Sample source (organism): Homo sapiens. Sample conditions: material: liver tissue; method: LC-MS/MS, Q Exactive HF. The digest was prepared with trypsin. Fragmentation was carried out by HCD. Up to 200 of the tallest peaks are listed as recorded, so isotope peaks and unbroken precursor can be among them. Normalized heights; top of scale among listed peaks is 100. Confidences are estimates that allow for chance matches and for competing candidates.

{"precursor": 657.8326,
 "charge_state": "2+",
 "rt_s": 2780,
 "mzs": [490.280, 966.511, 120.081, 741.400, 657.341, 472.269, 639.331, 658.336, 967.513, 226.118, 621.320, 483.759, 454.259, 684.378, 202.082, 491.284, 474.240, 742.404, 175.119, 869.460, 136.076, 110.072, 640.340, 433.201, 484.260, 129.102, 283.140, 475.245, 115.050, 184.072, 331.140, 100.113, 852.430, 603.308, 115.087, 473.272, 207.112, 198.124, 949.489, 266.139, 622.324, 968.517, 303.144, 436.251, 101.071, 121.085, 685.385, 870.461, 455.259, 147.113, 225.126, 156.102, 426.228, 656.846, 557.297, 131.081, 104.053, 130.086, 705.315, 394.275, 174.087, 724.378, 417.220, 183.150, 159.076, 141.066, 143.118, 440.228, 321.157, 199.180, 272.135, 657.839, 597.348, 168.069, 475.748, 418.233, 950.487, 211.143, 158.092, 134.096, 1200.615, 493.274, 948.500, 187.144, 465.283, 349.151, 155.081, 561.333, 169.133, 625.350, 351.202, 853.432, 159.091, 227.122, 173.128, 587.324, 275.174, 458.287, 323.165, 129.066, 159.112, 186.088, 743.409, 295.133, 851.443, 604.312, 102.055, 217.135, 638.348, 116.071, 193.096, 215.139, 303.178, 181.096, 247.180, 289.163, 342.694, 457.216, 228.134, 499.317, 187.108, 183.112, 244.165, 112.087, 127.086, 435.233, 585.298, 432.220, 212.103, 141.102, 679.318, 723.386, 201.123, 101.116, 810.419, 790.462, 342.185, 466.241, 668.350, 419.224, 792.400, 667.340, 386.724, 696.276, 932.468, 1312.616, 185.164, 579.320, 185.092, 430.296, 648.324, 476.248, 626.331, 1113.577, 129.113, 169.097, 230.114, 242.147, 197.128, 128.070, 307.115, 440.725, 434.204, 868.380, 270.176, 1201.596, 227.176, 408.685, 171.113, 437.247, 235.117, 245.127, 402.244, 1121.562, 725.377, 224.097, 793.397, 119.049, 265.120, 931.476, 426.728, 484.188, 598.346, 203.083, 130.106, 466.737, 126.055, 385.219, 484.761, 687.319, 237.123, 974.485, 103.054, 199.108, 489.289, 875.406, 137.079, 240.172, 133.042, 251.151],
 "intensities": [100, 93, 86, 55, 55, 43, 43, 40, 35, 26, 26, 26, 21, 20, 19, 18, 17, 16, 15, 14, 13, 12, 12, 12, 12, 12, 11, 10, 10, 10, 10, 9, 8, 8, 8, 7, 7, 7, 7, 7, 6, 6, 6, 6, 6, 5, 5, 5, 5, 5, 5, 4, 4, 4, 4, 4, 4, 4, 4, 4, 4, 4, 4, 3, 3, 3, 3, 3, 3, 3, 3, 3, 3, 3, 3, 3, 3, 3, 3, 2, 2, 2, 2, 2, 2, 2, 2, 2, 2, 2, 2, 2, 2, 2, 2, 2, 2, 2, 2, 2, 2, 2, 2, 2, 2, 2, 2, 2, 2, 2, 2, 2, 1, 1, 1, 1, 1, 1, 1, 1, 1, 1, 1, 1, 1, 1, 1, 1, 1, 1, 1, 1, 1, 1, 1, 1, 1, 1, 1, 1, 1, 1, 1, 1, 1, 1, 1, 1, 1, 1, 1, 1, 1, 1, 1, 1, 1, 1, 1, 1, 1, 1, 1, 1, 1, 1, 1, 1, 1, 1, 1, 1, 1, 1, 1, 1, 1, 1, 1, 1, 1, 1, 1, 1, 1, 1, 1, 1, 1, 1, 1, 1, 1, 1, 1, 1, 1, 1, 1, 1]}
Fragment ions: 101.071 (Q immonium); 112.087 (R-NH3 immonium); 115.050 (b1); 120.081 (F immonium); 121.085 (F immonium isotope); 127.086 (internal GP-CO); 129.066 (internal GA); 129.113 (R immonium); 143.118 (internal IG-CO); 155.081 (internal GP); 158.092 (y1-NH3); 171.113 (internal IG); 174.087 (a2); 175.119 (y1); 183.150 (internal PI-CO); 184.072 (b2-H2O); 186.088 (internal QG); 198.124 (internal PQ-CO); 202.082 (b2); 203.083 (b2 isotope); 211.143 (internal PI); 217.135 (internal FP-CO); 226.118 (internal PQ); 227.122 (internal PQ isotope); 228.134 (internal IGG); 245.127 (internal FP); 272.135 (y2-NH3); 283.140 (internal PQG); 289.163 (y2); 321.157 (a3); 331.140 (b3-H2O); 342.694 (y7^2); 349.151 (b3); 417.220 (y4); 435.233 (y9^2); 457.216 (y5-NH3); 474.240 (y5); 475.245 (y5 isotope); 476.248 (y5 2nd isotope); 483.759 (y10^2); 484.260 (y10^2 isotope); 484.761 (y10^2 2nd isotope); 493.274 (internal PQGPI); 557.297 (y11^2); 587.324 (y6); 684.378 (y7); 685.385 (y7 isotope); 724.378 (y8-NH3); 725.377 (y8-NH3 isotope); 741.400 (y8); 742.404 (y8 isotope); 743.409 (y8 2nd isotope); 852.430 (y9-NH3); 853.432 (y9-NH3 isotope); 869.460 (y9); 870.461 (y9 isotope); 949.489 (y10-NH3); 950.487 (y10-NH3 isotope); 966.511 (y10); 967.513 (y10 isotope); 968.517 (y10 2nd isotope); 1113.577 (y11); 1200.615 (y12)
Best hit: (carb)-ASFPQGPIGGANR, probability 99%
Modifications: carbamylation on the N-terminus; Chemical formula: C56H87N19O18; Calculated monoisotopic mass: 1313.6476 Da; Error: +2.3 ppm; Share of listed intensity explained: 48%; Protein match: Acyl-protein thioesterase 1 (LYPLA1, O75608); Position in protein: 150-162; Species: Homo sapiens